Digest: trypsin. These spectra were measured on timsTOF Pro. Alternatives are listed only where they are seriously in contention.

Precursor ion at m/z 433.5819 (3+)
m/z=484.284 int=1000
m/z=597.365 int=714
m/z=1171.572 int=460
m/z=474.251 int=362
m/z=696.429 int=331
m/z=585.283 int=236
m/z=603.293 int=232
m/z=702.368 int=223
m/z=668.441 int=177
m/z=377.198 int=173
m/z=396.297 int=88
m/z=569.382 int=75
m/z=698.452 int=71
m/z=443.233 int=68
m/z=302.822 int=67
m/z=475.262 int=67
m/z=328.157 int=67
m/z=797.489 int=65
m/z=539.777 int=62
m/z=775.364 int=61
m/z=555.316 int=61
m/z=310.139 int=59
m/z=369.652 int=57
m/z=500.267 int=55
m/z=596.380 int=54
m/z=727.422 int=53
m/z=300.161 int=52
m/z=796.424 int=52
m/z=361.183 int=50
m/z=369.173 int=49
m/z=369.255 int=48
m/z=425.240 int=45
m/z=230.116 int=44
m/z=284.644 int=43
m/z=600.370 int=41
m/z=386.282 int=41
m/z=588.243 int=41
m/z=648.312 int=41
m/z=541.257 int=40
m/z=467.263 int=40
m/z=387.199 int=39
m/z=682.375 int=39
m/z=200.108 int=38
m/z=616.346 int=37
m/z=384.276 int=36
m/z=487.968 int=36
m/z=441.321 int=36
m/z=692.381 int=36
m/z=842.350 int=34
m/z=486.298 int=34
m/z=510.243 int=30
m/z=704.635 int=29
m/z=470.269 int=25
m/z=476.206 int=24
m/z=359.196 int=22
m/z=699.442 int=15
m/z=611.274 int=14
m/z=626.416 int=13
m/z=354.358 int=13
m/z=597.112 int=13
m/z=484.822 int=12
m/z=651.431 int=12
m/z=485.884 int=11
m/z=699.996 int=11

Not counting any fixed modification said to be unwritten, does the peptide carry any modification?
No reportable modification.

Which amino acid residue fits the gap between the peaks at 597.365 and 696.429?
The difference is 99.064, which corresponds to valine (V), residue mass 99.068.

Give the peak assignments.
[(377.198, "y3"), (474.251, "y4"), (603.293, "y5"), (702.368, "y6"), (369.255, "b3"), (484.284, "b4"), (597.365, "b5"), (696.429, "b6"), (359.196, "y3-H2O"), (585.283, "y5-H2O"), (467.263, "b4-NH3"), (668.441, "a6")]

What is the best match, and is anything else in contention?
RVLDIVEPTEK (99%)